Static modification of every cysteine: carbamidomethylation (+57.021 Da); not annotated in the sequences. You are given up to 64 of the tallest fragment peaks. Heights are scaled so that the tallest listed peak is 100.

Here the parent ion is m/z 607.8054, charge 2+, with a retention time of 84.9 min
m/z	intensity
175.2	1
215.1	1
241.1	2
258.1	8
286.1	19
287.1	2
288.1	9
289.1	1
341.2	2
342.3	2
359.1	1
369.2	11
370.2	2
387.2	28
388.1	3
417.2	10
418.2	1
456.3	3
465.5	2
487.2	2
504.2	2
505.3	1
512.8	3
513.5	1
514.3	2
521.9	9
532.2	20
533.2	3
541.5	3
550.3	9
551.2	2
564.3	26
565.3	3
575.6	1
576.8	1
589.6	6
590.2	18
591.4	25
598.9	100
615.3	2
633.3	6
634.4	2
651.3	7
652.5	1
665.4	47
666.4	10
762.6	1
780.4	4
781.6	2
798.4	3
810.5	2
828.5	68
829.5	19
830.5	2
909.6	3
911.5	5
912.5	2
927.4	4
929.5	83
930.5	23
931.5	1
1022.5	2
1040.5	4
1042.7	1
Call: DGLTYTFELR
Probability correct: 0.99
Mods: none | Theoretical neutral mass: 1213.5979 Da | Explained intensity: 86% | Bond coverage: 8 of 9 | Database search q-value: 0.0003 | Protein: Peptide/nickel transport system substrate-binding protein (HNR31_003347, A0A7V9Z9G4) | Measured neutral mass: 1213.596 Da | Order taken from the database: D1-G2
Assignments:
175.2	1	unknown
215.1	1	unknown
241.1	2	unknown
258.1	8	a3
286.1	19	b3
287.1	2	unknown
288.1	9	y2
289.1	1	unknown
341.2	2	unknown
342.3	2	unknown
359.1	1	unknown
369.2	11	b4-18
370.2	2	b4-18 M+1
387.2	28	b4
388.1	3	b4 M+1
417.2	10	y3
418.2	1	y3 M+1
456.3	3	y7-18^2
465.5	2	unknown
487.2	2	unknown
504.2	2	unknown
505.3	1	unknown
512.8	3	y8-18^2
513.5	1	unknown
514.3	2	unknown
521.9	9	y8^2
532.2	20	b5-18
533.2	3	b5-18 M+1
541.5	3	unknown
550.3	9	b5
551.2	2	b5 M+1
564.3	26	y4
565.3	3	y4 M+1
575.6	1	unknown
576.8	1	unknown
589.6	6	unknown
590.2	18	unknown
591.4	25	unknown
598.9	100	p-18^2
615.3	2	unknown
633.3	6	b6-18
634.4	2	b6-18 M+1
651.3	7	b6
652.5	1	b6 M+1
665.4	47	y5
666.4	10	y5 M+1
762.6	1	unknown
780.4	4	b7-18
781.6	2	b7-18 M+1
798.4	3	b7
810.5	2	y6-18
828.5	68	y6
829.5	19	y6 M+1
830.5	2	unknown
909.6	3	b8-18
911.5	5	y7-18
912.5	2	unknown
927.4	4	b8
929.5	83	y7
930.5	23	y7 M+1
931.5	1	unknown
1022.5	2	unknown
1040.5	4	b9
1042.7	1	unknown

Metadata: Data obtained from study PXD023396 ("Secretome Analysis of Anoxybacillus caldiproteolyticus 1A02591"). The analysed material came from Thermaerobacillus caldiproteolyticus. Recorded for this sample: strain: 1A02591; material: culture supernatant (secretome); medium: casein medium (0.3% casein, 0.2% yeast extract, artificial seawater, pH 7.5); time: 12 h growth at 55°C; extract: TCA/acetone precipitated proteins, trypsin digest; genome: JAEILW000000000. Protease for the digest: trypsin. The spectra come from LTQ Orbitrap Elite, and fragmentation was by CID. Expect fragment mass errors of up to 0.5 m/z.